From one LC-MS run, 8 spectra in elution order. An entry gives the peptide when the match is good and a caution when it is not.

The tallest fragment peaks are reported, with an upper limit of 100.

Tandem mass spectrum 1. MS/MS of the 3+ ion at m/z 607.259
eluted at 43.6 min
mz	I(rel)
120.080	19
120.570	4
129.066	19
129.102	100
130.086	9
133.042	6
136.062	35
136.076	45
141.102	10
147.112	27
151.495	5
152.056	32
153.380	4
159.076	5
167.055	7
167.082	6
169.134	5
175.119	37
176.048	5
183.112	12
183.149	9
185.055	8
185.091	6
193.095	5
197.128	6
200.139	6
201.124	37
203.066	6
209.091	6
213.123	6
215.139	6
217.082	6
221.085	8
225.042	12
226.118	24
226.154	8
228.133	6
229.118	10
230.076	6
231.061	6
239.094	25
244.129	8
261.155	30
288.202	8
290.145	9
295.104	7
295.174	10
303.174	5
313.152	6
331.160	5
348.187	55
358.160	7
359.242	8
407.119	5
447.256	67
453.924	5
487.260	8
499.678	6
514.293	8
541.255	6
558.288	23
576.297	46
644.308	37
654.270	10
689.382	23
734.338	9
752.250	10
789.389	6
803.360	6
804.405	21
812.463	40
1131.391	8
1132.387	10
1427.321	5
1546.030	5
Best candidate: DDS[Phospho]PKEYTDLEVSNK [0.95]
Theoretical neutral mass: 1818.7561 Da
Cleavages seen: 9 of 14
Peaks accounted for: {"147.112": "y1", "261.155": "y2", "348.187": "y3", "447.256": "y4", "576.297": "y5", "689.382": "y6", "804.405": "y7", "231.061": "b2", "752.250": "b6", "1131.391": "b9", "129.102": "y1-H2O", "130.086": "y1-NH3", "244.129": "y2-NH3", "331.160": "y3-NH3", "558.288": "y5-H2O", "654.270": "b6-H3PO4", "499.678": "b8-H2O++", "203.066": "a2", "358.160": "int. DLE", "734.338": "int. PKEYTD", "136.076": "imm Y", "1132.387": "b9 isotope"}

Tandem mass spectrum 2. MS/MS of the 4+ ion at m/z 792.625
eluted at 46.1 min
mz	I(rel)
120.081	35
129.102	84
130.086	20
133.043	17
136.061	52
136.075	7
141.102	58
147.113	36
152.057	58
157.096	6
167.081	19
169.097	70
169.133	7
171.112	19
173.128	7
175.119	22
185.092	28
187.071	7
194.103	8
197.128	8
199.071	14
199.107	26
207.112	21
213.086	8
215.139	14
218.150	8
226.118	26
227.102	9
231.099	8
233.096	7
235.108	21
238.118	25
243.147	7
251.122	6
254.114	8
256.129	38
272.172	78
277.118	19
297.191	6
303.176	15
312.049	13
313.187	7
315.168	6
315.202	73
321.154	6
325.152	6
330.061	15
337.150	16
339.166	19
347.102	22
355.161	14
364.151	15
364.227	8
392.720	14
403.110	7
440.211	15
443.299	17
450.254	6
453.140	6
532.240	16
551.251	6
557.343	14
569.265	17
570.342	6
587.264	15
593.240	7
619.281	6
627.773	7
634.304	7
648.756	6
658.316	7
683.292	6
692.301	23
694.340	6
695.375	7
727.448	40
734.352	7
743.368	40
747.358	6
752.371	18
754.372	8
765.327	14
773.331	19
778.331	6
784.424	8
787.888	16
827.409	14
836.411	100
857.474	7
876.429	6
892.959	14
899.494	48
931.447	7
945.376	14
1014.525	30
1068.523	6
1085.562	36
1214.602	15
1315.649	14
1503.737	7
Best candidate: TPSS[Phospho]PSKSPASFEIPASTTEADGDGLNKPAK [0.65]; alternatively TPS[Phospho]SPSKSPASFEIPASTTEADGDGLNKPAK [0.20]; alternatively TPSSPSKS[Phospho]PASFEIPASTTEADGDGLNKPAK [0.10]
The peaks do not settle the modification site.
Peaks accounted for for the first candidate: {"147.113": "y1", "218.150": "y2", "315.202": "y3", "443.299": "y4", "557.343": "y5", "727.448": "y7", "364.227": "y7++", "899.494": "y9", "450.254": "y9++", "1014.525": "y10", "1085.562": "y11", "1214.602": "y12", "1315.649": "y13", "1503.737": "y15", "752.371": "y15++", "787.888": "y16++", "836.411": "y17++", "892.959": "y18++", "199.107": "b2", "453.140": "b4", "765.327": "b7", "627.773": "b12++", "692.301": "b13++", "129.102": "y1-H2O", "130.086": "y1-NH3", "297.191": "y3-H2O", "1068.523": "y11-NH3", "743.368": "y15-H2O++", "355.161": "b4-H3PO4", "754.372": "b8-H3PO4", "683.292": "b13-H2O++", "827.409": "b17-H3PO4++", "171.112": "a2", "238.118": "int. SPA-H2O", "256.129": "int. SPA", "313.187": "int. PSK", "364.151": "int. SFE", "532.240": "int. PASFE", "587.264": "int. PASTTE", "120.081": "imm F"}

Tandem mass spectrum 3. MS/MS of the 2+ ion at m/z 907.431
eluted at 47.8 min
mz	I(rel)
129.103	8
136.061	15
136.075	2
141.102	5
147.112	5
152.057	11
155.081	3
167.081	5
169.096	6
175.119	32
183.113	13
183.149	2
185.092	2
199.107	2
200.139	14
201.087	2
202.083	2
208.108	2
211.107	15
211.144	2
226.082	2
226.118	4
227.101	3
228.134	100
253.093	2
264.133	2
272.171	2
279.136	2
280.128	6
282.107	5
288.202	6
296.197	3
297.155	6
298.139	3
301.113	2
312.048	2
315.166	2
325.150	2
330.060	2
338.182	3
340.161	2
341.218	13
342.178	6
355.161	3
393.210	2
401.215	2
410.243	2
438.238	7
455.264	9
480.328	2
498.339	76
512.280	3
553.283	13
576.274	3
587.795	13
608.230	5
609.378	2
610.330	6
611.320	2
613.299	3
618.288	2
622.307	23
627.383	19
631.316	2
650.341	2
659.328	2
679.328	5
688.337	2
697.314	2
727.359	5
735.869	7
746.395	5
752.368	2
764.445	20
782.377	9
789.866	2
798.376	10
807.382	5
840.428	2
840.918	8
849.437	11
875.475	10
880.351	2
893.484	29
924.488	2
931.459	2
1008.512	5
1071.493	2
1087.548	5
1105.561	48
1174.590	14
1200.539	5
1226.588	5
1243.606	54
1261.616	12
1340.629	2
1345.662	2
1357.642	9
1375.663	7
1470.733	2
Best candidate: LNINSS[Phospho]PDEHEPLLR [0.99]
Theoretical neutral mass: 1812.8407 Da
Cleavages seen: 11 of 14
Peaks accounted for: {"175.119": "y1", "288.202": "y2", "498.339": "y4", "627.383": "y5", "764.445": "y6", "893.484": "y7", "1008.512": "y8", "1105.561": "y9", "553.283": "y9++", "228.134": "b2", "341.218": "b3", "455.264": "b4", "480.328": "y4-H2O", "875.475": "y7-H2O", "1087.548": "y9-H2O", "1174.590": "y10-H3PO4", "587.795": "y10-H3PO4++", "1261.616": "y11-H3PO4", "631.316": "y11-H3PO4++", "1375.663": "y12-H3PO4", "688.337": "y12-H3PO4++", "211.107": "b2-NH3", "438.238": "b4-NH3", "611.320": "b6-H3PO4", "200.139": "a2", "183.149": "int. PL-CO", "199.107": "int. EP-CO", "202.083": "int. NS", "211.144": "int. PL", "227.101": "int. EP", "297.155": "int. INS-H2O", "315.166": "int. INS", "342.178": "int. NIN", "608.230": "int. PDEHE"}

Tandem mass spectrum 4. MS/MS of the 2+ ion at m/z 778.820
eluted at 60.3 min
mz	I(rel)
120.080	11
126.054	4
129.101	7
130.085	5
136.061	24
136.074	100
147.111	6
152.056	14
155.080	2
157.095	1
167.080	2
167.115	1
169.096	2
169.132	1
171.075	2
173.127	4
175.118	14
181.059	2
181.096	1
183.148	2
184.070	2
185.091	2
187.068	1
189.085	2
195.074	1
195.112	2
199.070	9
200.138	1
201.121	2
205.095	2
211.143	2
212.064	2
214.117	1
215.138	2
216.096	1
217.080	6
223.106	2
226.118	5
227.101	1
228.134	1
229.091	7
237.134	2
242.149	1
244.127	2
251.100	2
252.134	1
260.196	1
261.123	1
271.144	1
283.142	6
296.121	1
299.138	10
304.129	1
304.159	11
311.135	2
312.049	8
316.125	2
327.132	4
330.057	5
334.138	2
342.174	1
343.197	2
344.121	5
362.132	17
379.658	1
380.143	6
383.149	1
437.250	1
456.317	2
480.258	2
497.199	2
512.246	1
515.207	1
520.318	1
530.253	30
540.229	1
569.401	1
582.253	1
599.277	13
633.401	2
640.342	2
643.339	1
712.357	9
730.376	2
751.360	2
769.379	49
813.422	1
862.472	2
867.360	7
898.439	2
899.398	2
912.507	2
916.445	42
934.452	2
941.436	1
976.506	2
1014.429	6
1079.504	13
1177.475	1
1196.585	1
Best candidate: ESYYFGLS[Phospho]PEER [0.99]
Theoretical neutral mass: 1555.6232 Da
Cleavages seen: 7 of 11
Peaks accounted for: {"175.118": "y1", "304.159": "y2", "530.253": "y4", "867.360": "y7", "1014.429": "y8", "1177.475": "y9", "217.080": "b2", "380.143": "b3", "512.246": "y4-H2O", "599.277": "y5-H3PO4", "712.357": "y6-H3PO4", "769.379": "y7-H3PO4", "916.445": "y8-H3PO4", "1079.504": "y9-H3PO4", "199.070": "b2-H2O", "362.132": "b3-H2O", "189.085": "a2", "205.095": "int. FG", "223.106": "int. SY-CO", "227.101": "int. PE", "251.100": "int. SY", "283.142": "int. YF-CO", "299.138": "int. YY-CO", "311.135": "int. YF", "327.132": "int. YY", "120.080": "imm F", "136.074": "imm Y"}

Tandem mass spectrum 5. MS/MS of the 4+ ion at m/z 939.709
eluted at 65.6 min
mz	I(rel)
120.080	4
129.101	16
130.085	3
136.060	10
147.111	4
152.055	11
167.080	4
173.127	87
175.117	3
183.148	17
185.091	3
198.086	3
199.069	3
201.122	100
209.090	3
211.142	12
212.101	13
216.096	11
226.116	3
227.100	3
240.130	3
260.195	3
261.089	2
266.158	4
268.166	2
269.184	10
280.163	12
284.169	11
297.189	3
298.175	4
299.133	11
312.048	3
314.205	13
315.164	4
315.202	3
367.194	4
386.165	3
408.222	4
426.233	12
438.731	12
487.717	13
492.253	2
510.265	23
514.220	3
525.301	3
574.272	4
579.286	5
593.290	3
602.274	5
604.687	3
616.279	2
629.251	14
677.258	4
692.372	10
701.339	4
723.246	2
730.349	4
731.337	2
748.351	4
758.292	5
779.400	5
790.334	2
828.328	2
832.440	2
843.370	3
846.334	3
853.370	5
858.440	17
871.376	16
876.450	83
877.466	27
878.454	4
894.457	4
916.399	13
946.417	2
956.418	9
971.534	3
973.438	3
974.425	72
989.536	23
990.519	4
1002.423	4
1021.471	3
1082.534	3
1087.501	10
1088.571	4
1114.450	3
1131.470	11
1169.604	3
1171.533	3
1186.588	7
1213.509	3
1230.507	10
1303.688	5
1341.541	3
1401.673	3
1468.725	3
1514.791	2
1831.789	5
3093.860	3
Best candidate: SLLPNSSQDELMEVEKSEQPLSQVLPSLS[Phospho]PEHK [0.90]
Theoretical neutral mass: 3754.8013 Da
Cleavages seen: 12 of 32
Peaks accounted for: {"147.111": "y1", "284.169": "y2", "510.265": "y4", "677.258": "y5", "790.334": "y6", "974.425": "y8", "487.717": "y8++", "1087.501": "y9", "1186.588": "y10", "1401.673": "y12", "701.339": "y12++", "201.122": "b2", "314.205": "b3", "525.301": "b5", "129.101": "y1-H2O", "130.085": "y1-NH3", "266.158": "y2-H2O", "492.253": "y4-H2O", "579.286": "y5-H3PO4", "692.372": "y6-H3PO4", "779.400": "y7-H3PO4", "876.450": "y8-H3PO4", "956.418": "y8-H2O", "438.731": "y8-H3PO4++", "989.536": "y9-H3PO4", "1303.688": "y12-H3PO4", "173.127": "a2", "167.080": "int. PS-H2O", "183.148": "int. LP-CO", "185.091": "int. PS", "198.086": "int. SQ-H2O", "209.090": "int. PE-H2O", "211.142": "int. LP", "212.101": "int. PN", "216.096": "int. SQ", "226.116": "int. QP", "227.100": "int. PE", "261.089": "int. ME", "280.163": "int. PLS-H2O", "298.175": "int. PLS", "299.133": "int. PNS", "315.164": "int. SQV", "386.165": "int. PNSS", "426.233": "int. QPLS", "514.220": "int. PNSSQ", "629.251": "int. PNSSQD"}

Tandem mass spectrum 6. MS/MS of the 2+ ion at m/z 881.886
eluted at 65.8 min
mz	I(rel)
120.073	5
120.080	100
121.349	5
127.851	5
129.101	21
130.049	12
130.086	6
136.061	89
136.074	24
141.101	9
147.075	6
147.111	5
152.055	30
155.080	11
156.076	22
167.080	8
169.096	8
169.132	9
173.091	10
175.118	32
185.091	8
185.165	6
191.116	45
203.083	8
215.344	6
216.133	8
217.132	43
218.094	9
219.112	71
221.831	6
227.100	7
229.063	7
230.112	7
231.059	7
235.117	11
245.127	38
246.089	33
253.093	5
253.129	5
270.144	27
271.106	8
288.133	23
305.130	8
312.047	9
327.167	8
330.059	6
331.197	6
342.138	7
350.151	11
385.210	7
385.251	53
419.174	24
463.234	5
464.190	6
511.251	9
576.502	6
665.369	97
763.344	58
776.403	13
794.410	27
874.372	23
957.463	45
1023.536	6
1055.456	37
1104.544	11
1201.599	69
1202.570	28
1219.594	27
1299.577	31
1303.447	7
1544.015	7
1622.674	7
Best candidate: FAMNPFYEPNS[Phospho]PIR [0.99]
Theoretical neutral mass: 1761.7586 Da
Cleavages seen: 7 of 13
Peaks accounted for: {"175.118": "y1", "385.251": "y3", "763.344": "y6", "1055.456": "y8", "1299.577": "y10", "219.112": "b2", "350.151": "b3", "464.190": "b4", "665.369": "y6-H3PO4", "794.410": "y7-H3PO4", "874.372": "y7-H2O", "957.463": "y8-H3PO4", "1104.544": "y9-H3PO4", "1201.599": "y10-H3PO4", "191.116": "a2", "203.083": "int. AM", "217.132": "int. PF-CO", "218.094": "int. MN-CO", "227.100": "int. EP", "245.127": "int. PF", "246.089": "int. MN", "120.080": "imm F", "136.074": "imm Y"}

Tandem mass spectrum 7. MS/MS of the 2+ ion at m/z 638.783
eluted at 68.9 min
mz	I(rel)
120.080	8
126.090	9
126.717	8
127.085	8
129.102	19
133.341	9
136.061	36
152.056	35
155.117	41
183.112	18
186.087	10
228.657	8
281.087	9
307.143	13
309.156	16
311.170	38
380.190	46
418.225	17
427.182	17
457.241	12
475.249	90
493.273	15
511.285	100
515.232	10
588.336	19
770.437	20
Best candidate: S[Phospho]LQS[Phospho]LLGPSSK [0.99]
Theoretical neutral mass: 1275.5513 Da
Cleavages seen: 4 of 10
Peaks accounted for: {"418.225": "y4", "475.249": "y5", "588.336": "y6", "281.087": "b2", "129.102": "y1-H2O", "457.241": "y5-H2O", "770.437": "y8-H3PO4", "183.112": "b2-H3PO4", "311.170": "b3-H3PO4"}

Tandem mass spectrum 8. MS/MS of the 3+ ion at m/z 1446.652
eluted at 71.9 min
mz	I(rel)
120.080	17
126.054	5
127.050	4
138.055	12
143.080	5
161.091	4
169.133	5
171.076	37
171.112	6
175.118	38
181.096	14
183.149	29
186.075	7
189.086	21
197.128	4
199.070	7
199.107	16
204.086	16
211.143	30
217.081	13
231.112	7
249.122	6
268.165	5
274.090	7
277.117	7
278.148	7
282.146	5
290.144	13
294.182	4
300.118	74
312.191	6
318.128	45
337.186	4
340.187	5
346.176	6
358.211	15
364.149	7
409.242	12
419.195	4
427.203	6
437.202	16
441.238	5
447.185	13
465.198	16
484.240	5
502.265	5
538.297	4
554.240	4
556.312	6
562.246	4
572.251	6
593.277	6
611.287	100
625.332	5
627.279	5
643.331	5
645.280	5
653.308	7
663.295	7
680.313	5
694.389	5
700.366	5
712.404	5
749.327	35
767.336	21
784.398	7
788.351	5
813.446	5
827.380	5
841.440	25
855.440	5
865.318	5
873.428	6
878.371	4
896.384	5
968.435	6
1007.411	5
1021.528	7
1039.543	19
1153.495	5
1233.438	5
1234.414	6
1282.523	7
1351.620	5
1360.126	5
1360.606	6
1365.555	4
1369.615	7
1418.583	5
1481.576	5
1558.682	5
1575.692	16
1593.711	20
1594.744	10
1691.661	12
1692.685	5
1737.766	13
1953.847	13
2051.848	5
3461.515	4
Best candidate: TSEFPTPLFSGPLEPVAC[Carbamidomethyl]GSVISEGSPLTEQEESS[Phospho]PSHDR [0.85]
Theoretical neutral mass: 4336.9359 Da
Cleavages seen: 14 of 39
Peaks accounted for: {"175.118": "y1", "290.144": "y2", "427.203": "y3", "611.287": "y5", "865.318": "y7", "1481.576": "y12", "1691.661": "y14", "2051.848": "y18", "189.086": "b2", "318.128": "b3", "465.198": "b4", "562.246": "b5", "663.295": "b6", "873.428": "b8", "593.277": "y5-H2O", "680.313": "y6-H3PO4", "767.336": "y7-H3PO4", "896.384": "y8-H3PO4", "1153.495": "y10-H3PO4", "1233.438": "y10-H2O", "1234.414": "y10-NH3", "1282.523": "y11-H3PO4", "1593.711": "y14-H3PO4", "1737.766": "y16-H3PO4", "1953.847": "y18-H3PO4", "171.076": "b2-H2O", "300.118": "b3-H2O", "447.185": "b4-H2O", "645.280": "b6-H2O", "161.091": "a2", "437.202": "a4", "169.133": "int. PV-CO", "171.112": "int. VA", "181.096": "int. PT-H2O", "183.149": "int. PL-CO", "197.128": "int. PV", "199.070": "int. SE-H2O", "199.107": "int. PT", "211.143": "int. PL", "217.081": "int. SE", "249.122": "int. EF-CO", "268.165": "int. GPL", "277.117": "int. EF", "294.182": "int. TPL-H2O", "312.191": "int. TPL", "340.187": "int. PLE", "346.176": "int. FPT", "358.211": "int. PLF", "364.149": "int. SEF", "409.242": "int. PTPL", "502.265": "int. PLFSG", "556.312": "int. PTPLF", "572.251": "int. PVAC[Carbamidomethyl]GS", "120.080": "imm F"}

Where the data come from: Sample: Mus musculus. Lysis in 8 M urea/HEPES with phosphatase inhibitors, reduction with DTT, alkylation with iodoacetamide, immobilized trypsin digestion, AssayMAP Bravo desalting and TiO2 phosphopeptide enrichment; LC-MS/MS on a Q Exactive. Sample details: extract: phosphopeptides (titanium dioxide enrichment). Digestion: trypsin. Note that the instrument was Q Exactive.